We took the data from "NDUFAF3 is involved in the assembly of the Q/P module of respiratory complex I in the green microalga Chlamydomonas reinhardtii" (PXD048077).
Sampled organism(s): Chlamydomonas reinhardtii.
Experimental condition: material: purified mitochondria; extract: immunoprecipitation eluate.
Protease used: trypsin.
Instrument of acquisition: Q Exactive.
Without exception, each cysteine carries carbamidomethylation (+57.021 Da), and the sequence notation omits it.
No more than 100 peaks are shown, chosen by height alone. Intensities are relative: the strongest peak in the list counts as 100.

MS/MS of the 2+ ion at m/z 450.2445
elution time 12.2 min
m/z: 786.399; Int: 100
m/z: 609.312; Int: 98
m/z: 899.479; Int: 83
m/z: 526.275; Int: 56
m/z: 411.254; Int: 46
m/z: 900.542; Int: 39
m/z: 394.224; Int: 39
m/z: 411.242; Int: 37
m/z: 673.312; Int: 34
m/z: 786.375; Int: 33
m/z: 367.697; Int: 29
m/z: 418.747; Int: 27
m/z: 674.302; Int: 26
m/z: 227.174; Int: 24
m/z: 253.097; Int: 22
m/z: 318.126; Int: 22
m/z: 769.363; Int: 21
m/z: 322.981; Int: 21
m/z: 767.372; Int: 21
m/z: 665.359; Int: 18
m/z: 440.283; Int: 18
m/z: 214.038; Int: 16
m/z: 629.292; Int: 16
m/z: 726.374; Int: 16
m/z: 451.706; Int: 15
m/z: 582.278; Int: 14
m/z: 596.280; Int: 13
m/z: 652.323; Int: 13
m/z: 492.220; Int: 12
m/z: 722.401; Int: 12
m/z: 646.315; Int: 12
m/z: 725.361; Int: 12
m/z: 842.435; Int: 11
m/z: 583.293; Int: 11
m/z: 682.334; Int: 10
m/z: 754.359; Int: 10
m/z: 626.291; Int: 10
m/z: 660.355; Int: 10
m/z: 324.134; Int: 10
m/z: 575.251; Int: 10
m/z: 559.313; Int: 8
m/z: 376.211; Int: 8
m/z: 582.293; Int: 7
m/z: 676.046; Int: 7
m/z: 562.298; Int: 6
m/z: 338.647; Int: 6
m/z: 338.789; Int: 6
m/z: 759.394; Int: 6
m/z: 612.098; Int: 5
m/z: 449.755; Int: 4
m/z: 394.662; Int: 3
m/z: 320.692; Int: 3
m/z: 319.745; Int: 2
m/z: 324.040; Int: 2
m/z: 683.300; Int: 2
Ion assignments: 227.174 [b2], 394.224 [y3-NH3], 411.242 [y3], 526.275 [y4], 562.298 [b5-CH4SO], 626.291 [b5], 673.312 [y5], 725.361 [b6], 769.363 [y6-NH3], 786.399 [y6]
Candidates, best first:
1) LLM(ox)DHVR (0.99)
Chemical formula: C38H66N12O11S; Matched intensity: 30%; Bonds covered: 6 of 6; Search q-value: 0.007; Taxon: Chlamydomonas reinhardtii; Measured neutral mass: 898.474 Da